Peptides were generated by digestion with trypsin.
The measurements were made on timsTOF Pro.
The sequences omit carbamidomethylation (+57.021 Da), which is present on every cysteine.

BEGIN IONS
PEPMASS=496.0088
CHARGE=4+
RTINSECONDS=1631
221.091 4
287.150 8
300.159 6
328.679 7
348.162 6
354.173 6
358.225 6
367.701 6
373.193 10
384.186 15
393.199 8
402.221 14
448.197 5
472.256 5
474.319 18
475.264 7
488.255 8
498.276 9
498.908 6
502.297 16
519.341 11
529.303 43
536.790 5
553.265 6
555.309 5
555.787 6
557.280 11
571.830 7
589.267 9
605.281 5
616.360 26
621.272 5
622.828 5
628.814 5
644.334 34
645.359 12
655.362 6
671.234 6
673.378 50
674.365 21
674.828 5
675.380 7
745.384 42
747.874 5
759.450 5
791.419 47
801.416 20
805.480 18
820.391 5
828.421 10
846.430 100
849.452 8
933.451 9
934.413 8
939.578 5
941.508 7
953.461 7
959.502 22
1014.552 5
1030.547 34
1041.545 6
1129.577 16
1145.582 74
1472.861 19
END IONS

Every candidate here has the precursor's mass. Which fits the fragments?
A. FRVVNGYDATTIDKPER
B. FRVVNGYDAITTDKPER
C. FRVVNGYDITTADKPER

The answer is B. Matched b and y ions: 7 for A, 10 for B and 6 for C.

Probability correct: 0.99
Assignments: 846.43 is y7 | 1145.58 is y10 | 673.38 is b6 | 529.30 is y4 | 745.38 is y6 | 644.33 is y5 | 1030.55 is y9 | 616.36 is b5 | 959.50 is y8 | 384.19 is y3-NH3 | 828.42 is y7-H2O | 373.19 is y6^2+ | 933.45 is b8-H2O | 287.15 is b2-NH3 | 941.51 is y8-H2O | 328.68 is b6-NH3^2+ | 655.36 is b6-H2O | 674.83 is y12-NH3^2+ | 221.09 is internal GY